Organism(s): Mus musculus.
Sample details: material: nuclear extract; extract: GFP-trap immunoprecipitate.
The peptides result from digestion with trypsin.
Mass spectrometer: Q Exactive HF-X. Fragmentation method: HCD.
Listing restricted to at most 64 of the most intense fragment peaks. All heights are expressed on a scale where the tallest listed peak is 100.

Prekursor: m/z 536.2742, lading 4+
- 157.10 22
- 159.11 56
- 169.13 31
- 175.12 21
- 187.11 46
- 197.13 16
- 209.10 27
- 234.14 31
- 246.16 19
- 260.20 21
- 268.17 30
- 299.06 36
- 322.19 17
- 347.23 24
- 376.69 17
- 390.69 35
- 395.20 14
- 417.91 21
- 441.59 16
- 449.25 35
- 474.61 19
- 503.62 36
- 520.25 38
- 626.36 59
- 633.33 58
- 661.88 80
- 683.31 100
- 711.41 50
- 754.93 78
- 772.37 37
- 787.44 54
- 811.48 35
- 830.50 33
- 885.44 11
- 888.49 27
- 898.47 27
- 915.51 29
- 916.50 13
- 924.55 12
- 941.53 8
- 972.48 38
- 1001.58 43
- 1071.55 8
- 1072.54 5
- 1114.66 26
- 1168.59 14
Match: SRFEYPPPPVSLGSSSHAAR
Match confidence: 99%
PTMs: none; Elemental formula: C95H144N28O29; Precursor error: +1.1 ppm; Matched intensity: 25%; Bond coverage: 10 of 19; From protein: Probable E3 ubiquitin-protein ligase IRF2BPL (Irf2bpl, Q8K3X4); Position in protein: 149-168; Observed mass: 2141.068 Da; Stretches of unproven order: S1-E4, G13-A18
Fragment matches: 175.12 is y1, 246.16 is y2, 390.69 is b6²⁺, 520.25 is b4, 633.33 is y13²⁺, 683.31 is b5, 772.37 is y8, 885.44 is y9, 972.48 is y10, 1071.55 is y11
Likely interfering peptide: VSVAHLLAARQDLSK (3+, m/z 536.65): 187.11 is b2, 234.14 is y2, 347.23 is y3, 888.49 is y8, 1001.58 is y9, 1114.66 is y10